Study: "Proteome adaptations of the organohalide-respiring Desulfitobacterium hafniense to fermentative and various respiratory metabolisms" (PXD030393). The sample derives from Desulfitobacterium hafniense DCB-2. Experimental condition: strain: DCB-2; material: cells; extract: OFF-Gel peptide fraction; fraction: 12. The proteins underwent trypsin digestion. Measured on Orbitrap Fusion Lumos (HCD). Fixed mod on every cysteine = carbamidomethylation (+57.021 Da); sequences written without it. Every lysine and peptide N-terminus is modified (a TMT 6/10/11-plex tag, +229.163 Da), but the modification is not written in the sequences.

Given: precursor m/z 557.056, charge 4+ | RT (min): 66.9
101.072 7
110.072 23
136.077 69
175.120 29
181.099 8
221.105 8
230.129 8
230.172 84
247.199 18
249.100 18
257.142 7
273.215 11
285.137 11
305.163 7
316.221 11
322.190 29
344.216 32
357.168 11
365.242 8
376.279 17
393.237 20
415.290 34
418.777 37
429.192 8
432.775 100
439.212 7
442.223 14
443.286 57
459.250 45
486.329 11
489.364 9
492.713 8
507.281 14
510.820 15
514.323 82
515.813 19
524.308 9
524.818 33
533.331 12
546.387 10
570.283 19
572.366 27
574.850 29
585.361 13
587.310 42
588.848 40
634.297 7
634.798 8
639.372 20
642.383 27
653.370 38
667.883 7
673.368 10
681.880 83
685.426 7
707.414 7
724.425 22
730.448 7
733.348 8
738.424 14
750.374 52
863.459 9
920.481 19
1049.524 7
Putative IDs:
1. YNKPSQEGLYQHFR (99%)
Formula: C96[13C]8H155N25[15N]2O27 | Backbone bonds with an ion: 12 of 13 | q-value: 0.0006 | Protein match: 4-hydroxy-tetrahydrodipicolinate synthase (dapA, B8FQY8) | Position in protein: 108-121 | Cleavage: one end was not made by the enzyme | Residues whose order the peaks leave open: P4-S5
Peak assignments:
101.072 7 immonium Q
110.072 23 immonium H
136.077 69 immonium Y
175.120 29 y1
181.099 8 none
221.105 8 none
230.129 8 y3 2+
230.172 84 intact tag
247.199 18 none
249.100 18 none
257.142 7 internal HF-CO
273.215 11 none
285.137 11 internal HF
305.163 7 y2-NH3
316.221 11 none
322.190 29 y2
344.216 32 none
357.168 11 none
365.242 8 a1
376.279 17 none
393.237 20 b1
415.290 34 none
418.777 37 none
429.192 8 internal YQH
432.775 100 b3 2+
439.212 7 none
442.223 14 y3-NH3
443.286 57 none
459.250 45 y3
486.329 11 none
489.364 9 none
492.713 8 none
507.281 14 b2
510.820 15 none
514.323 82 none
515.813 19 b5-H2O 2+
524.308 9 none
524.818 33 b5 2+
533.331 12 none
546.387 10 none
570.283 19 y4-NH3
572.366 27 none
574.850 29 none
585.361 13 none
587.310 42 y4
588.848 40 b6 2+
634.297 7 none
634.798 8 none
639.372 20 none
642.383 27 none
653.370 38 b7 2+
667.883 7 none
673.368 10 b8-NH3 2+
681.880 83 b8 2+
685.426 7 none
707.414 7 none
724.425 22 none
730.448 7 none
733.348 8 y5-NH3
738.424 14 b9 2+
750.374 52 y5
863.459 9 y6
920.481 19 y7
1049.524 7 y8